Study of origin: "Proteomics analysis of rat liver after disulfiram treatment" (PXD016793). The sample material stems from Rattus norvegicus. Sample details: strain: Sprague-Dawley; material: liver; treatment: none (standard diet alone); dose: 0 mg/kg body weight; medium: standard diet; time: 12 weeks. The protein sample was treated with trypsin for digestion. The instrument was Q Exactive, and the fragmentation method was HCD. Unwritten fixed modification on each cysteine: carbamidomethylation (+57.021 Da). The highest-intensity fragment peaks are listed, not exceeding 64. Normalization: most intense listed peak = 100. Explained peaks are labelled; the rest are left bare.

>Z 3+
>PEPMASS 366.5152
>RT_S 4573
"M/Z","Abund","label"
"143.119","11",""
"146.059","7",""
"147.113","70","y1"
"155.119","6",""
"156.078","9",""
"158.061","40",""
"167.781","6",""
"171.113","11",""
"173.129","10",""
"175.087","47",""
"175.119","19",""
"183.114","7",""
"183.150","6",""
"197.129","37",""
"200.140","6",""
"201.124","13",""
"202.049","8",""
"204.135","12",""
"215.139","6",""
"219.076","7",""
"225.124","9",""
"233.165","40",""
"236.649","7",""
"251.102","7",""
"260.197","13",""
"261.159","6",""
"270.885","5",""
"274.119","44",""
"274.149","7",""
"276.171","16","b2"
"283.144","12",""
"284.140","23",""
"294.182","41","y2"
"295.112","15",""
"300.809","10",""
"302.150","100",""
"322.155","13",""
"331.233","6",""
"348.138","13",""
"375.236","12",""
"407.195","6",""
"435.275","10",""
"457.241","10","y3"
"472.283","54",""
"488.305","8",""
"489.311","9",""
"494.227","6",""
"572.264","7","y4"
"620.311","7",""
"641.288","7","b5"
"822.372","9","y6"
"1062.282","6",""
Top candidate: FKYSDYFK, probability 98%
PTMs: none; Elemental formula: C55H72N10O14; Calculated mass: 1096.5229 Da; Explained intensity: 18%; Cleavages seen: 5 of 7; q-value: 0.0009; Protein match: Cytochrome P450 2E1 (Cyp2e1, P05182); Protein positions: 421-428; Species: Rattus norvegicus; Observed mass: 1096.524 Da